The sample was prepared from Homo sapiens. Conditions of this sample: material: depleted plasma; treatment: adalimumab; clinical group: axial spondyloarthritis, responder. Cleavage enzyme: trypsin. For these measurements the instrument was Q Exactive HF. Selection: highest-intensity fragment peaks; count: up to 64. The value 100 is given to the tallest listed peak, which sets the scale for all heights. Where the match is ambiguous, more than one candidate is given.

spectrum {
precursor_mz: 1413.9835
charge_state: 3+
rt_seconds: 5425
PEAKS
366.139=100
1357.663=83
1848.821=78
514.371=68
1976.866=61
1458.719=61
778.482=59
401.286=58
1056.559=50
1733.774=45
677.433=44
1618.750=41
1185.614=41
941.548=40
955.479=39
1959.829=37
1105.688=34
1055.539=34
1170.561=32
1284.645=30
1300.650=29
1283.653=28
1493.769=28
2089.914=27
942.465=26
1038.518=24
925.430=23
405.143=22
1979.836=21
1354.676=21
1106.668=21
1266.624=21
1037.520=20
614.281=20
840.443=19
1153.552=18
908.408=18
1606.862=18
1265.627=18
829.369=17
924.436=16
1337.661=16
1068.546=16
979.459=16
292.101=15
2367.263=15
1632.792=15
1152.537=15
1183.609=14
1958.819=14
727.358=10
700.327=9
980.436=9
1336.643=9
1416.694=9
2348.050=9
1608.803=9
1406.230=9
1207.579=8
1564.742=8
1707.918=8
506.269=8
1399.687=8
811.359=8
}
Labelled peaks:
  401.286 y3 +ILR
  514.371 y4 +L
  677.433 y5 +Y
  778.482 y6 +T
  941.548 y7 +Y
  1056.559 y8 +D
  1185.614 y9 +E
  1300.650 y10 +D
  1357.663 y11 +G
  1458.719 y12 +T
  1618.750 y13 +C[+57.0215]
  1733.774 y14 +D
  1848.821 y15 +D
  1976.866 y16 +Q
  2089.914 y17 +I
  700.327 b7
  829.369 b8 +E
  942.465 b9 +L
  1055.539 b10 +L
  1170.561 b11 +D
  1283.653 b12 +I
  1354.676 b13 +A
  1632.792 b15 +N[+0.9840]Y
  1958.819 y16-18
  1959.829 y16-17
  980.436 y16-17^2
  811.359 b8-18
  924.436 b9-18
  925.430 b9-17
  1037.520 b10-18
  1038.518 b10-17
  1152.537 b11-18
  1153.552 b11-17
  1265.627 b12-18
  1266.624 b12-17
  1337.661 b13-17
  405.143 internal-M[+15.9949]EQ
  614.281 internal-PTGTQE
Potential peptides:
* TNPTGTQELLDIAN[+0.9840]YLM[+15.9949]EQIQDDC[+57.0215]TGDEDYTYLILR selected as M+1 - 0.80
* TNPTGTQELLDIANYLM[+15.9949]EQ[+0.9840]IQDDC[+57.0215]TGDEDYTYLILR selected as M+1 - 0.10
Protein: Apolipoprotein B-100 (APOB, P04114)
Position in protein: 455-490
Species: Homo sapiens
Precursor neutral mass: 4238.929 Da (M+1 peak)